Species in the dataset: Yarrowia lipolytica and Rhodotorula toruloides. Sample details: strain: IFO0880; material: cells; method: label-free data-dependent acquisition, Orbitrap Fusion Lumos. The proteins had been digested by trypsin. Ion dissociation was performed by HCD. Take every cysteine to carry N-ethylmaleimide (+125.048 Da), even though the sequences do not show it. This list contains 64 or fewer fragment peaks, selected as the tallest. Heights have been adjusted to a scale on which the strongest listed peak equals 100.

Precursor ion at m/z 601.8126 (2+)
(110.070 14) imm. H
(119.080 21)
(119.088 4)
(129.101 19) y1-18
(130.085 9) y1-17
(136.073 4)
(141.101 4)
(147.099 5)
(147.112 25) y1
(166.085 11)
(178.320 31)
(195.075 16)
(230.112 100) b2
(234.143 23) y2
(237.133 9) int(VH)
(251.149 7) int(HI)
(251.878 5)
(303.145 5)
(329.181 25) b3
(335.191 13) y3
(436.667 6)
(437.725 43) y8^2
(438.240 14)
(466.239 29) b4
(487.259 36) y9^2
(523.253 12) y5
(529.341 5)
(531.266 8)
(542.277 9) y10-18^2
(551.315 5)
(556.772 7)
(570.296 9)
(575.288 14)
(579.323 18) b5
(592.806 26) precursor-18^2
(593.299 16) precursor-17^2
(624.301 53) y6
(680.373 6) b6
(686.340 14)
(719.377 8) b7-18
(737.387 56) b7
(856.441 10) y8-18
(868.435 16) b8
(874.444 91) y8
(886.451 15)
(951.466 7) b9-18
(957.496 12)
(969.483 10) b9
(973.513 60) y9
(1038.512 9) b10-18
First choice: TQVHITGMTSK, probability 0.99
Molecular formula: C50H87N15O17S; Calculated monoisotopic mass: 1201.6125 Da; Error: -1.5 ppm; Intensity explained: 78%; Precursor neutral mass: 1201.611 Da